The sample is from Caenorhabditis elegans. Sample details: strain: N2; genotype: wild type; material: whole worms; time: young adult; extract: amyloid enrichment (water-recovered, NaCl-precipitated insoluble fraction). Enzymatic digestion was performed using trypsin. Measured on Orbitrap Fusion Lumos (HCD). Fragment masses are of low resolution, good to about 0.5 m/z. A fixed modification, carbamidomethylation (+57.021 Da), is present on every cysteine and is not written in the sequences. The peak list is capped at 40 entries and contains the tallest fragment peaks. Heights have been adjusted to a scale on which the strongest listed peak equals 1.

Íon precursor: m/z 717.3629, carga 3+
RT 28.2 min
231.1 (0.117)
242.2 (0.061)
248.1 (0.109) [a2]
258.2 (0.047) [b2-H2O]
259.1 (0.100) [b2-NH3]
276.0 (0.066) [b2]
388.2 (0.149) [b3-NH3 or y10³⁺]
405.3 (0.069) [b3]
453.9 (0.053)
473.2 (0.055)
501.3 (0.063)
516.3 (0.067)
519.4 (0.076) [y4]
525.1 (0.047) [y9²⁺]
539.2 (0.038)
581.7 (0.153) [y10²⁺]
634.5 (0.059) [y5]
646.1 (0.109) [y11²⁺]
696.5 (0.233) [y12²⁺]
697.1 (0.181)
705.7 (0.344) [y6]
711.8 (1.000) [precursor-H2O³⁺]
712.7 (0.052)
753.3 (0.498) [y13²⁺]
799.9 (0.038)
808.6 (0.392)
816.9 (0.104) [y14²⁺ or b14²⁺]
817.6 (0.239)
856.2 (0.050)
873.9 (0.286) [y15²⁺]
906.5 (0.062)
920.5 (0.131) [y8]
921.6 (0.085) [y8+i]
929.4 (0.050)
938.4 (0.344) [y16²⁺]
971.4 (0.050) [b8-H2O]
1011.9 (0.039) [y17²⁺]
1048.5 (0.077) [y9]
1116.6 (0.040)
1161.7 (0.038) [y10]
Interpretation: QFELQLTELQSKADEQSR (0.99)
PTMs: none
Intensity explained: 73%
Cleavages seen: 12 of 17
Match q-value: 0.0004
Protein: Myosin-4 (unc-54, P02566)
Species: Caenorhabditis elegans
Neutral mass: 2149.067 Da